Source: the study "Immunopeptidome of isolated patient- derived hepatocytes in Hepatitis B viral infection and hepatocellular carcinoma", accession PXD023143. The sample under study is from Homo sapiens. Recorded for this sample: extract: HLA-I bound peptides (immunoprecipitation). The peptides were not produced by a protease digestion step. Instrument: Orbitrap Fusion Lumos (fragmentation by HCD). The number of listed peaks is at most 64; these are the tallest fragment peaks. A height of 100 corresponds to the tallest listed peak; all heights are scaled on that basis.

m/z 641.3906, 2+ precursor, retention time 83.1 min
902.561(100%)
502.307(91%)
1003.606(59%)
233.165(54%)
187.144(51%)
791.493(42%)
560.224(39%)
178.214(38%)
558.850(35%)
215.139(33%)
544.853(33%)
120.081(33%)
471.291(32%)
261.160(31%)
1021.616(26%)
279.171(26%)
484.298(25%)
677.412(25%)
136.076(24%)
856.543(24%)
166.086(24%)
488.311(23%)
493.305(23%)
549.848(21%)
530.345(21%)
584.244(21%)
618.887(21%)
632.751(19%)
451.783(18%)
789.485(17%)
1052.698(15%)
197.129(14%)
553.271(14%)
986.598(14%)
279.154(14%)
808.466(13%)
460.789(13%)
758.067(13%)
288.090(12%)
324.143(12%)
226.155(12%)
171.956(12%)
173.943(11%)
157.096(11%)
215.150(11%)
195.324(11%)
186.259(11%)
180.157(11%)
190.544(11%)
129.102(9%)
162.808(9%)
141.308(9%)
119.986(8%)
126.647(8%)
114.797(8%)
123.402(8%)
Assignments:
166.086  y1
279.171  y2
1021.616  y8
261.160  b2
530.345  b4
677.412  b5
902.561  b7
451.783  b7++
1003.606  b8
502.307  b8++
558.850  b9++
493.305  b8-H2O++
549.848  b9-H2O++
233.165  a2
187.144  internal-TL-CO
197.129  internal-TL-H2O
215.139  internal-TL
226.155  internal-PK
120.081  immonium F
Sequence: IFIRFPKTLF - 99%
Chemical formula: C66H100N14O12 | Calculated monoisotopic mass: 1280.7645 Da | Precursor mass error: +1.7 ppm | Matched intensity: 53% | Source protein: Unconventional myosin-Ic (MYO1C, O00159) | Stretches of unproven order: I1-F2, I3-R4, P6-K7